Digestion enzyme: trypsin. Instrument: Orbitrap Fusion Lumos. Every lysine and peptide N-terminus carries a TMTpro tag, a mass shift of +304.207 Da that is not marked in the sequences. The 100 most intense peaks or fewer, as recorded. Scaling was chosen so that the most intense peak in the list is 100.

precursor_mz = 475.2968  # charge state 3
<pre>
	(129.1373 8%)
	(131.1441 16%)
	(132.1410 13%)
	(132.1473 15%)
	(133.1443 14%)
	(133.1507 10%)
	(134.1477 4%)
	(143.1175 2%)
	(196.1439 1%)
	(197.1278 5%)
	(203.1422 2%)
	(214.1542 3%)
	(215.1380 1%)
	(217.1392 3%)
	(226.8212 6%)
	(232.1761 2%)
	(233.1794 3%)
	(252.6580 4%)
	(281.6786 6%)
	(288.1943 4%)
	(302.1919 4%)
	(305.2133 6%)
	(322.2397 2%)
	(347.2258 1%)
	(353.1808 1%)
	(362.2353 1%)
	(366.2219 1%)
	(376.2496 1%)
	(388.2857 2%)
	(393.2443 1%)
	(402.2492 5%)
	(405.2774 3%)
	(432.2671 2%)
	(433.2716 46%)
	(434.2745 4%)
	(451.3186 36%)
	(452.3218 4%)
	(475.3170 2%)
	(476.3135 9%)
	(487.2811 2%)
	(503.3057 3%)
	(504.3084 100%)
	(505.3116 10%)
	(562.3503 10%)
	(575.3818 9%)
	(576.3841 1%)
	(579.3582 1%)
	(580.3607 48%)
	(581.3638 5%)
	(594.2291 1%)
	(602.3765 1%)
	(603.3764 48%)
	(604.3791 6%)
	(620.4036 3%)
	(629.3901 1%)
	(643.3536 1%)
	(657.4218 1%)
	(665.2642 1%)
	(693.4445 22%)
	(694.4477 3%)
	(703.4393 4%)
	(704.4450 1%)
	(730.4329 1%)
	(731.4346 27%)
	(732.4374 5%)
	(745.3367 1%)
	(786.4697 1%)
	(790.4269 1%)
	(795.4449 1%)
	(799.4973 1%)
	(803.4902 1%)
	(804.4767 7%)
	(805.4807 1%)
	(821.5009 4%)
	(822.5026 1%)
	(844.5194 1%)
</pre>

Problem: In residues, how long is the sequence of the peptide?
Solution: A total of 7 residues.

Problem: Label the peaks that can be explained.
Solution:
129.1373 → reporter ion
131.1441 → reporter ion
132.1410 → reporter ion
132.1473 → reporter ion
133.1443 → reporter ion
133.1507 → reporter ion
134.1477 → reporter ion
281.6786 → y2-H2O²⁺
305.2133 → whole tag
347.2258 → y3²⁺
402.2492 → y4-H2O²⁺
405.2774 → a1
433.2716 → b1
434.2745 → b1 13C
451.3186 → y1
452.3218 → y1 13C
487.2811 → b2-NH3
504.3084 → b2
505.3116 → b2 13C
562.3503 → y2-H2O
575.3818 → a3
576.3841 → a3 13C
580.3607 → y2
581.3638 → y2 13C
603.3764 → b3
604.3791 → b3 13C
693.4445 → y3
694.4477 → y3 13C
703.4393 → a4
704.4450 → a4 13C
731.4346 → b4
732.4374 → b4 13C
803.4902 → y4-H2O
804.4767 → y4-NH3
805.4807 → y4-NH3 13C
821.5009 → y4
822.5026 → y4 13C
844.5194 → b5

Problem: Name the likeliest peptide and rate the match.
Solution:
#1 QAVQIEK [99%]

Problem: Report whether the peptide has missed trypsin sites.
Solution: Missed cleavages: none.

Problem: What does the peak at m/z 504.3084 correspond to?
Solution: Assignment for m/z 504.3084: b2, i.e. the first 2 residues (QA), charge 1+.